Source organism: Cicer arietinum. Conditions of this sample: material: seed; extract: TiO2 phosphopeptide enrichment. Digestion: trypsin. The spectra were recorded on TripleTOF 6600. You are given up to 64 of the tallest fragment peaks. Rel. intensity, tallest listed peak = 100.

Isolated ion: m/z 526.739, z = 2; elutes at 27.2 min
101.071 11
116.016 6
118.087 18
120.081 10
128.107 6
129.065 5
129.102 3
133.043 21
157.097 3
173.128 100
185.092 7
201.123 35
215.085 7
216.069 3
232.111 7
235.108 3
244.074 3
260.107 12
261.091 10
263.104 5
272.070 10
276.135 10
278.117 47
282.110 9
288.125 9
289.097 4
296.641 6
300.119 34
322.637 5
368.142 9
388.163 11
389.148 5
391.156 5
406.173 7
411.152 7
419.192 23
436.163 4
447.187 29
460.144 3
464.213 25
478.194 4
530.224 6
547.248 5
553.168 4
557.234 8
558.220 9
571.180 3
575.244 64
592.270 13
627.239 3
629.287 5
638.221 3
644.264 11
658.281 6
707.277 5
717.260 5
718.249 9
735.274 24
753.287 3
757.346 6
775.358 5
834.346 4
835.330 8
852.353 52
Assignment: TVPSDFQC[Carbamidomethyl]V (0.98)
Mods: carbamidomethylation on C8
Backbone bonds with an ion: 4 of 8
Protein: Lipid transfer protein EARLI 1-like (LOC101502029, A0A1S2Y917)
Location: 137-145
Neutral mass: 1051.463 Da
Peak annotations: 118.087 = y1 | 278.117 = y2 | 406.173 = y3 | 852.353 = y7 | 201.123 = b2 | 775.358 = b7 | 260.107 = y2-H2O | 388.163 = y3-H2O | 389.148 = y3-NH3 | 834.346 = y7-H2O | 835.330 = y7-NH3 | 629.287 = b6-H2O | 757.346 = b7-H2O | 173.128 = a2 | 282.110 = internal PSD-H2O | 300.119 = internal PSD | 436.163 = internal FQC[Carbamidomethyl] | 447.187 = internal PSDF | 478.194 = internal SDFQ | 575.244 = internal PSDFQ | 735.274 = internal PSDFQC[Carbamidomethyl] | 101.071 = immonium Q | 120.081 = immonium F | 133.043 = immonium C(cam)